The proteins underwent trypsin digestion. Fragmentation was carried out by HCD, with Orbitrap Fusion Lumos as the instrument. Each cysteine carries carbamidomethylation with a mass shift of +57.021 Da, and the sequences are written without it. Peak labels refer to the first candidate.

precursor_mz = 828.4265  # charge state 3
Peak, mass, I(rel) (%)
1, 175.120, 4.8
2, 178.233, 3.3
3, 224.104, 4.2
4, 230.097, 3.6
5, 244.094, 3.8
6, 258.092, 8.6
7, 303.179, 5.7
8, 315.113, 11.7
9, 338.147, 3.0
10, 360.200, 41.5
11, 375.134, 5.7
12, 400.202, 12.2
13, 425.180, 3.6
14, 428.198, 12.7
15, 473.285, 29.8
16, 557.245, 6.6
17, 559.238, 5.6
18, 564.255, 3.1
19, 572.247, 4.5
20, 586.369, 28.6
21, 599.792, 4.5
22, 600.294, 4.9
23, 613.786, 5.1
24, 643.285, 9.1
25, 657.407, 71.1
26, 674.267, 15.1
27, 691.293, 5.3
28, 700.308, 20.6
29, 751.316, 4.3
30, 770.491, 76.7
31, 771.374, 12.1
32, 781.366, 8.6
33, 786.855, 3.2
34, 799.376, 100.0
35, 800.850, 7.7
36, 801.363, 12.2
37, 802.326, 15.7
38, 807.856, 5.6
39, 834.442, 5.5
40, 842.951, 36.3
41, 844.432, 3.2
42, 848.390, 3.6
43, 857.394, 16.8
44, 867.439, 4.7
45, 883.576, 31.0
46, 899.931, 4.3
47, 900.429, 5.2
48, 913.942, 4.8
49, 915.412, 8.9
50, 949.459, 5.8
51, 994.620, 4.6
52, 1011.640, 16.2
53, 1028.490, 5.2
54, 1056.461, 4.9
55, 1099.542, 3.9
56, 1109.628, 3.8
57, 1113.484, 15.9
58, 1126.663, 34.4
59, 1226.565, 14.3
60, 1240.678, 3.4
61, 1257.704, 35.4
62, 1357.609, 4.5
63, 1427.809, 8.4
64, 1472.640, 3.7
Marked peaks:
- 175.12: y1+ +R
- 303.18: y2+ +Q
- 360.20: y3+ +G
- 473.29: y4+ +L
- 586.37: y5+ +L
- 657.41: y6+ +A
- 770.49: y7+ +I
- 883.58: y8+ +L
- 1011.64: y9+ +Q
- 1126.66: y10+ +D
- 1257.70: y11+ +M
- 1427.81: y13+ +GI
- 842.95: y15++ +PC
- 338.15: b3+ +AEH
- 425.18: b4+ +S
- 572.25: b5+ +F
- 643.29: b6+ +A
- 700.31: b7+ +G
- 799.38: b8+ +V
- 1056.46: b10+ +PC
- 1113.48: b11+ +G
- 557.25: b11++
- 1226.57: b12+ +I
- 613.79: b12++
- 1357.61: b13+ +M
- 1472.64: b14+ +D
- 800.85: b15++ +Q
- 857.39: b16++ +L
- 913.94: b17++ +I
- 949.46: b18++ +A
- 1109.63: y10-NH3+
- 1240.68: y11-NH3+
- 834.44: y15-NH3++
- 781.37: b8-H2O+
- 848.39: b16-H2O++
- 230.10: internal PC-CO
- 244.09: internal DQ
- 258.09: internal PC
- 315.11: internal PCG
- 375.13: internal MDQ
- 428.20: internal PCGI
- 559.24: internal PCGIM
- 674.27: internal PCGIMD
Sequences that fit:
* AEHSFAGVPCGIMDQLIALLGQR, 0.99
Formula: C108H175N31O32S2; Calculated monoisotopic mass: 2482.2461 Da; Precursor error: +4.7 ppm; Cleavages seen: 19 of 22; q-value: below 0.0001; Neutral mass: 2482.258 Da